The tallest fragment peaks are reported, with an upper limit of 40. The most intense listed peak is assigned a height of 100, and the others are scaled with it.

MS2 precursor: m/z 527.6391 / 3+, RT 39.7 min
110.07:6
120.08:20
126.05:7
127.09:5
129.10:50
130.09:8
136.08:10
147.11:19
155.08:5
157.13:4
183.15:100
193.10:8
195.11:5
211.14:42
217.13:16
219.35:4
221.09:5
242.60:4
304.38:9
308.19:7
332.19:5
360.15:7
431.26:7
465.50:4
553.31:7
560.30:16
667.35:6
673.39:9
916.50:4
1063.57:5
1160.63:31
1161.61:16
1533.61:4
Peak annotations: {"120.08": "immonium F", "129.10": "y1-H2O", "130.09": "y1-NH3", "147.11": "y1", "183.15": "a2", "195.11": "internal PP", "211.14": "b2", "308.19": "b3", "332.19": "y3", "360.15": "internal PFD", "431.26": "y4", "560.30": "y5", "673.39": "y6", "916.50": "y8", "1063.57": "y9", "1160.63": "y10"}
Hits:
#1 IPPIPFDKLEVGQK: near certain
Elemental formula: C75H121N17O20
Backbone bonds with an ion: 10 of 13
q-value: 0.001

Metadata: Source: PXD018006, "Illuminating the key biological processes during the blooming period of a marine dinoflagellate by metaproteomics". The sample derives from Prorocentrum donghaiense. Experimental condition: material: cells (field phytoplankton); setting: coastal sea, dinoflagellate bloom area; extract: tryptic peptides, high-pH reversed-phase fraction. Proteins were cut into peptides with trypsin. The measurements used Q Exactive HF as the mass spectrometer and HCD for fragmentation.